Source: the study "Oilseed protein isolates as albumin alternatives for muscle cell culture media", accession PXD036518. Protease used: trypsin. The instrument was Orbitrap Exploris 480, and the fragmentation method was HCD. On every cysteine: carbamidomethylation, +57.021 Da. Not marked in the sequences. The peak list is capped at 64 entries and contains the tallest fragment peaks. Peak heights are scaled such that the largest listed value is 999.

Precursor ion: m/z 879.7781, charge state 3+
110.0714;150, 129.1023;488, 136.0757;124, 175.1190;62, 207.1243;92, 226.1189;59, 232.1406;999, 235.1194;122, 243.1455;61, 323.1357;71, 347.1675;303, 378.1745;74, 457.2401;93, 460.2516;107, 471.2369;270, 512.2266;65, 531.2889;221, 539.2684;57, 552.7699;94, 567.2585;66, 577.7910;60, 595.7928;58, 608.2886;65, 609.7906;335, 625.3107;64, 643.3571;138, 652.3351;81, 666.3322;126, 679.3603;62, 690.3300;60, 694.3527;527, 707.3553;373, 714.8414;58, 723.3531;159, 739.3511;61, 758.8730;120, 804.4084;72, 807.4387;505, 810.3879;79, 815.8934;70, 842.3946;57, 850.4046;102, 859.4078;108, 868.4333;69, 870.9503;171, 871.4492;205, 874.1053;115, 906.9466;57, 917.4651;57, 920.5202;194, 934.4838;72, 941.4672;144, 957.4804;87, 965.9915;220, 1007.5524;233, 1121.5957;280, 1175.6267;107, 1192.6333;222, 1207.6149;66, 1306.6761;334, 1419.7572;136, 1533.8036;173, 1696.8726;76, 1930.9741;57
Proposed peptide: KNAM(ox)FVPHYNLNANSIIYALN(deam)GR [99%]
Mods: oxidation on M4 and deamidation on N21 | Chemical formula: C118H181N33O34S | Precursor mass error: -1.7 ppm | Explained intensity: 81% | Observed mass: 2636.312 Da | Order not shown by the fragments: K1-N2, A3-F5
Ion assignments: 175.1190: y1 | 232.1406: y2 | 347.1675: y3 | 460.2516: y4 | 531.2889: y5 | 694.3527: y6 | 807.4387: y7 | 920.5202: y8 | 1007.5524: y9 | 1121.5957: y10 | 1192.6333: y11 | 1306.6761: y12 | 1419.7572: y13 | 1533.8036: y14 | 1696.8726: y15 | 917.4651: y16^2 | 1930.9741: y17 | 965.9915: y17^2 | 243.1455: b2 | 608.2886: b5 | 707.3553: b6 | 804.4084: b7 | 941.4672: b8 | 471.2369: b8^2 | 552.7699: b9^2 | 609.7906: b10^2 | 666.3322: b11^2 | 723.3531: b12^2 | 758.8730: b13^2 | 815.8934: b14^2 | 859.4078: b15^2 | 957.4804: y17-NH3^2 | 226.1189: b2-NH3 | 643.3571: b6-CH4SO | 690.3300: b6-NH3 | 714.8414: b12-NH3^2 | 850.4046: b15-H2O^2 | 906.9466: b16-H2O^2 | 679.3603: a6 | 874.1053: precursor-NH3^3 | 207.1243: PH-CO internal | 235.1194: PH internal | 512.2266: PHYN internal | 625.3107: PHYNL internal | 739.3511: PHYNLN internal | 110.0714: H immonium | 136.0757: Y immonium